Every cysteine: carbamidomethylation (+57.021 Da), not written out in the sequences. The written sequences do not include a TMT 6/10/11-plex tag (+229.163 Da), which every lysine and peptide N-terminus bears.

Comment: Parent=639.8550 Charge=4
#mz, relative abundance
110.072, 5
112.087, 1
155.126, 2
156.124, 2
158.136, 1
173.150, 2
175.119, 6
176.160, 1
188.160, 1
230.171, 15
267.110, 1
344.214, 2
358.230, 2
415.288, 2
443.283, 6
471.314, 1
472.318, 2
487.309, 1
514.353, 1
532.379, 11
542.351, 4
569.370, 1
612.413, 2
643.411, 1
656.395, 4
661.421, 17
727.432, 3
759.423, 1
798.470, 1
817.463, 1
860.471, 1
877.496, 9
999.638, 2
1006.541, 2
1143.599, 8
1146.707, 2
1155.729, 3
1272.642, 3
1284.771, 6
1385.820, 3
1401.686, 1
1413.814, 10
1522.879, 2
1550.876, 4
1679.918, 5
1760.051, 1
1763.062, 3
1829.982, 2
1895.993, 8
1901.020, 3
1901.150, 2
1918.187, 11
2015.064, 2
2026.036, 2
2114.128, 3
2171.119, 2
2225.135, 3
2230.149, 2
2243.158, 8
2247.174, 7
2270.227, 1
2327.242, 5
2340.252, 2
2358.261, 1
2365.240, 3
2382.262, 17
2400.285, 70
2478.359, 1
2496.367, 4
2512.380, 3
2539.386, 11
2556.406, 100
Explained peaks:
y1: 175.119
y2: 532.379
y3: 661.421
y5: 877.496
y6: 1006.541
y7: 1143.599
y8: 1272.642
y9: 1401.686
y11: 1829.982
y12: 1901.020
y13: 2015.064
y14: 2114.128
y16: 2270.227
b2: 344.214
b3: 443.283
b4: 542.351
b5: 656.395
b6: 727.432
b7: 798.470
b8: 1155.729
b9: 1284.771
b10: 1413.814
b11: 1550.876
b12: 1679.918
b14: 1895.993
y3-H2O: 643.411
y4-NH3: 759.423
y5-NH3: 860.471
a3: 415.288
a4: 514.353
a10: 1385.820
a11: 1522.879
precursor: 2556.406
imm H: 110.072
imm R-NH3: 112.087
cleaved tag: 230.171
Candidate: GGVVNAAKEEHETDEKR
Conf.: 99%
Competing matches: none
Formula: C100[13C]12H185N28[15N]3O36; Error: -0.1 ppm; Intensity explained: 58%; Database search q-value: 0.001; From protein: U2 snRNP-associated SURP motif-containing protein (U2SURP, O15042); Species: Homo sapiens; Observed mass: 2555.391 Da

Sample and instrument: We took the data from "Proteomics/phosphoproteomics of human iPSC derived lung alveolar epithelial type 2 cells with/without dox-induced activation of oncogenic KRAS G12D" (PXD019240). This sample is of Homo sapiens origin. The sample: strain: iPSC line with NKX2-1 GFP and SFTPC tdTomato reporters; material: iPSC-derived alveolar epithelial type 2 cells; genotype: doxycycline-inducible KRAS G12D in AAVS1; extract: whole proteome; tmt mix: doxycycline vs vehicle. Digestion was done with trypsin. Note that the instrument was Q Exactive HF-X. Fragments with a clear isotope pattern were recalculated as singly charged ions.